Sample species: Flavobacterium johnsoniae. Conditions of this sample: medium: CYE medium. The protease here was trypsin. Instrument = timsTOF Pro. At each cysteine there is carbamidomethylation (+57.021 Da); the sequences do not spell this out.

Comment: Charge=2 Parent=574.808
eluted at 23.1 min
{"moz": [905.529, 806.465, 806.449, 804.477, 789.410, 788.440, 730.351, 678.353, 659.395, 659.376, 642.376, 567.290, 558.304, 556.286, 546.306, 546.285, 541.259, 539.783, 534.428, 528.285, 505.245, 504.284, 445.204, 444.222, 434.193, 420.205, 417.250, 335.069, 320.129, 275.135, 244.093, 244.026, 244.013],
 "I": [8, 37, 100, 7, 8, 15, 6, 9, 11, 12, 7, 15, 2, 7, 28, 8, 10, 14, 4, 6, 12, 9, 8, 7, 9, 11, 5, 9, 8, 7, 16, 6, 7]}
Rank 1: AGDVFLENRK
Confidence in the match: 99%
Theoretical neutral mass: 1147.5986 Da
Matched intensity: 47%
Backbone bonds with an ion: 5 of 9
Order not fixed by the main ion series: A1-D3, N8-K10
Peak identities:
b3+ 244.093
y3+ 417.250
y4-H2O+ 528.285
y4+ 546.306
y5+ 659.376
y6-H2O+ 788.440
y6-NH3+ 789.410
y6+ 806.449
y7+ 905.529